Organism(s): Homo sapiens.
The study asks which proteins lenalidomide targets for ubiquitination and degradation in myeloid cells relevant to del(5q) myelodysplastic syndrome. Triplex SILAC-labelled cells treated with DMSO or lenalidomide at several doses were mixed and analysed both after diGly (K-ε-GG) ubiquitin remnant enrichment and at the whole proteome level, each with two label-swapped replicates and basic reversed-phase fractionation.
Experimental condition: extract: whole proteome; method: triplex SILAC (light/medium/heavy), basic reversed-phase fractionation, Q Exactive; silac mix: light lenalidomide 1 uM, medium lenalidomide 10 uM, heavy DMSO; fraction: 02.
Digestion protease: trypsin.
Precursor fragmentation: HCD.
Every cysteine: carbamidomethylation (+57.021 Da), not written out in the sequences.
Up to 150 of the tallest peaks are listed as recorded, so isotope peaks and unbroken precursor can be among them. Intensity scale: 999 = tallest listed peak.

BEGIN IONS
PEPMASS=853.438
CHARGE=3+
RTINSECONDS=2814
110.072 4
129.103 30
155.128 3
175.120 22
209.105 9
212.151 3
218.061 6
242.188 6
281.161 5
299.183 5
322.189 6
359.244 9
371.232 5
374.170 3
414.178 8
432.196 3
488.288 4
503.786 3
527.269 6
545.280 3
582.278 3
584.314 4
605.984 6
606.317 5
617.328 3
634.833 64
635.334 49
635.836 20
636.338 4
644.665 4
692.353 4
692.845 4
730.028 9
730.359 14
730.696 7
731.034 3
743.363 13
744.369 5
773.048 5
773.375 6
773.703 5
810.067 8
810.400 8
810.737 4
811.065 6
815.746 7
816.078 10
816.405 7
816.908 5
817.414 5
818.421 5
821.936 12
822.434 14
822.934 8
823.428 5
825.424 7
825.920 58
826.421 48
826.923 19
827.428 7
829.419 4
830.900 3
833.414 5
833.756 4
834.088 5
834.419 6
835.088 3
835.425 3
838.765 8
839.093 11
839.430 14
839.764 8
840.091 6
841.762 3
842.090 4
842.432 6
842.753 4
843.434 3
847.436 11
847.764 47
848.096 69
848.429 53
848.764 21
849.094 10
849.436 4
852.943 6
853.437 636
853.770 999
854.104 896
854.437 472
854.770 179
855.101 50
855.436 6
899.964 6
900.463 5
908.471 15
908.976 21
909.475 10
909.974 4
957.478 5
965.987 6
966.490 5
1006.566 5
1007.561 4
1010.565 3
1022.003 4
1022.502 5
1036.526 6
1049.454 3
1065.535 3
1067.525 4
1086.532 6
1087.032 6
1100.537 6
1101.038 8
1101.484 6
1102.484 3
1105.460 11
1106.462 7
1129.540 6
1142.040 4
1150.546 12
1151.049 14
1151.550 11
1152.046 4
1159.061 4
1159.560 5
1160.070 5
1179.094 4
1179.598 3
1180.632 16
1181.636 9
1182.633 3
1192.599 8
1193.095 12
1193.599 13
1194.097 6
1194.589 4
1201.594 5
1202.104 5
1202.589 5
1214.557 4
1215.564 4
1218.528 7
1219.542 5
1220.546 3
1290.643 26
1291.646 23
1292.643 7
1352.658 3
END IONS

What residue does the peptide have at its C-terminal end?
R, that is, arginine.

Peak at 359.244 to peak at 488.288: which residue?
Between the peaks lies a gap of 129.044, matching glutamate (E), for which the residue mass is 129.043.

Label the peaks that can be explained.
y1 at 175.120 | y3 at 359.244 | y4 at 488.288 | y5 at 617.328 | y10²⁺ at 634.833 | y11²⁺ at 692.353 | y14²⁺ at 908.471 | y15²⁺ at 965.987 | y17³⁺ at 730.028 | y18²⁺ at 1159.061 | y18³⁺ at 773.048 | y19³⁺ at 815.746 | b2 at 242.188 | b3 at 371.232 | b6 at 743.363 | b10 at 1290.643 | b17²⁺ at 1100.537 | b19²⁺ at 1192.599 | y14-NH3²⁺ at 899.964 | y15-NH3²⁺ at 957.478 | y16-NH3²⁺ at 1022.003 | y18-NH3²⁺ at 1150.546 | b11-NH3²⁺ at 730.359 | precursor-H2O³⁺ at 847.436 | precursor-NH3³⁺ at 847.764 | precursor³⁺ at 853.437 | internal AH at 209.105 | imm H at 110.072 | y10²⁺+i at 635.334 | y10²⁺+2i at 635.836 | y10²⁺+3i at 636.338 | b6+i at 744.369 | y18³⁺+i at 773.375 | y18³⁺+2i at 773.703 | y19³⁺+i at 816.078 | y19³⁺+2i at 816.405 | precursor-NH3³⁺+i at 848.096 | precursor-NH3³⁺+2i at 848.429 | precursor-NH3³⁺+3i at 848.764 | precursor³⁺+i at 853.770 | precursor³⁺+2i at 854.104 | precursor³⁺+3i at 854.437 | y14-NH3²⁺+i at 900.463 | y14²⁺+i at 908.976 | y14²⁺+2i at 909.475 | y14²⁺+3i at 909.974 | y15²⁺+i at 966.490 | y16-NH3²⁺+i at 1022.502 | b17²⁺+i at 1101.038 | y18-NH3²⁺+i at 1151.049 | y18-NH3²⁺+2i at 1151.550 | y18-NH3²⁺+3i at 1152.046 | y18²⁺+i at 1159.560 | y18²⁺+2i at 1160.070 | b19²⁺+i at 1193.095 | b19²⁺+2i at 1193.599 | b19²⁺+3i at 1194.097 | b10+i at 1291.646 | b10+2i at 1292.643

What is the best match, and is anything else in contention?
IKEQEDYIRDWTAHREEIAR - almost certain, 99%